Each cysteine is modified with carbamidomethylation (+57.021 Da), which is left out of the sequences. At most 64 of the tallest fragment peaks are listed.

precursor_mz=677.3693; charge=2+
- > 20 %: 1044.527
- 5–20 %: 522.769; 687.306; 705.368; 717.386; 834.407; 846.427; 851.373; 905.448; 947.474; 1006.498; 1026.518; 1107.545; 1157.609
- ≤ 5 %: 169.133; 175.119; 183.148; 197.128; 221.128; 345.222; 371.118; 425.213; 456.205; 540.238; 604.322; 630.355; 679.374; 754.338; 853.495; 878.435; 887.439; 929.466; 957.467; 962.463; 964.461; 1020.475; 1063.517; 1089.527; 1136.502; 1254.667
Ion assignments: 175.119: y1 | 345.222: y3 | 630.355: y6 | 717.386: y7 | 846.427: y8 | 947.474: y9 | 1044.527: y10 | 522.769: y10++ | 1157.609: y11 | 1254.667: y12 | 197.128: b2 | 929.466: y9-H2O | 1026.518: y10-H2O | 169.133: a2
Rank 1: VPIPTESGLDAVR - near certain, 99%
Formula: C59H100N16O20 | Share of listed intensity explained: 63% | Backbone bonds with an ion: 9 of 12 | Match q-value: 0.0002 | From protein: methionine--tRNA ligase (PPAR00522_LOCUS8870, A0A7S0UYL9) | Location: 451-463
Another precursor seems to contribute: TFTTAETMLNAR, charge 2, m/z 678.33; its peaks: 604.322: y5 | 705.368: y6 | 834.407: y7 | 905.448: y8 | 1006.498: y9 | 1107.545: y10

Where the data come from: Source organism: Polytomella sp. SAG 198.80. Conditions of this sample: strain: SAG 198.80; material: cells; medium: HBP medium with butyrate (1 gC/L); time: exponential growth phase. The protein sample was treated with trypsin for digestion. Acquired on Q Exactive HF.